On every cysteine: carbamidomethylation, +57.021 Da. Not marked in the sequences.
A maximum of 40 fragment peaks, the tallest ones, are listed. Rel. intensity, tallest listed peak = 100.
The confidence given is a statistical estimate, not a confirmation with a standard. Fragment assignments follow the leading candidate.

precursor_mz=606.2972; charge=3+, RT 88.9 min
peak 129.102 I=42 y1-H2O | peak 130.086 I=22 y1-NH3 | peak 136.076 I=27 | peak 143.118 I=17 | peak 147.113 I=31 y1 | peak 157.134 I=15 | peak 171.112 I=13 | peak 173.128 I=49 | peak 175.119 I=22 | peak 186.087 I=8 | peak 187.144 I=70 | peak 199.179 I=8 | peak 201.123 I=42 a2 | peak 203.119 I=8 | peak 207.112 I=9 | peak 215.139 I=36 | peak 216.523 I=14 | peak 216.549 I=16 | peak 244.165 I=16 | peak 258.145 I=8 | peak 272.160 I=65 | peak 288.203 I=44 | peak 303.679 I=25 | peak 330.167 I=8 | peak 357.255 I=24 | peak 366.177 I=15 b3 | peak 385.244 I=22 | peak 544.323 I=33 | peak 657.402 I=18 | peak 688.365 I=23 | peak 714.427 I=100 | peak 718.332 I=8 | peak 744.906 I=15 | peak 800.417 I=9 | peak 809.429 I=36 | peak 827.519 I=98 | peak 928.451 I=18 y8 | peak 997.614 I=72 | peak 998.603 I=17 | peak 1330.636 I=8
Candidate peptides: {"DLHDTLGHTFAMMSLK": 0.60}
Precursor neutral mass: 1815.870 Da
Looks chimeric with: TLGIIGLGAIGAR, 2+, precursor 606.38. Ions: 175.119 (y1), 215.139 (b2), 272.160 (b3), 385.244 (b4), 544.323 (y6), 657.402 (y7), 714.427 (y8), 997.614 (y11)

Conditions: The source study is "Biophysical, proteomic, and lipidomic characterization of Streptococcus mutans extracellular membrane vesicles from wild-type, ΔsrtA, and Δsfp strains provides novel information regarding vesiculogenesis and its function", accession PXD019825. Taxon: Streptococcus mutans serotype C. The sample: material: cytoplasmic membrane; medium: Terleckyj defined medium; genotype: wild type. Digested with trypsin. MS/MS acquired on Q Exactive HF.